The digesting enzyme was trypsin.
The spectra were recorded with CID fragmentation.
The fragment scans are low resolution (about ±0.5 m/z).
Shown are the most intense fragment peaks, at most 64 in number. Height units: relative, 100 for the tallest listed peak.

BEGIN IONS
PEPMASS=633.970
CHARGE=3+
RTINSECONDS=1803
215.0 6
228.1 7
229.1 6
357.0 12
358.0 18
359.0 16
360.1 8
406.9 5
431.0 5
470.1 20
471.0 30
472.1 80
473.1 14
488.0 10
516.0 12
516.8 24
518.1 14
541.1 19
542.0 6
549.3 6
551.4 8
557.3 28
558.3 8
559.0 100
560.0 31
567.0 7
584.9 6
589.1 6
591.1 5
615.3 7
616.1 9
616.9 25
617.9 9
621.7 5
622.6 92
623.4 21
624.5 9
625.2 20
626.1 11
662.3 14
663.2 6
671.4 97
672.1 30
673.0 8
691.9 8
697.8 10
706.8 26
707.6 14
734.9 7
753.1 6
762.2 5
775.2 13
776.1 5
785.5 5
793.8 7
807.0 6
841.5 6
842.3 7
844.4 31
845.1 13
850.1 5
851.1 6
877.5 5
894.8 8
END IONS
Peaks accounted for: y5 at 431.0 | y7 at 589.1 | y9 at 775.2 | y14^2 at 622.6 | y15^2 at 671.4 | y16^2 at 706.8 | b5 at 488.0 | b6 at 559.0 | b8 at 753.1 | y15-H2O^2 at 662.3 | y16-H2O^2 at 697.8 | b5-H2O at 470.1 | b6-H2O at 541.1 | b6-H2O+i at 542.0 | b6+i at 560.0 | y9+i at 776.1
Peptide: AEESAAPPAATEGEASAAAAK (almost certain)
Elemental formula: C78H126N22O33 | Calculated monoisotopic mass: 1898.8858 Da | Intensity explained: 43% | Cleavages seen: 7 of 20 | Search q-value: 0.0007 | Neutral mass: 1898.888 Da | Cleavage: one end was not made by the enzyme | Order taken from the database: A1-A5, A9-E12, G13-E14, A15-S16, A17-K21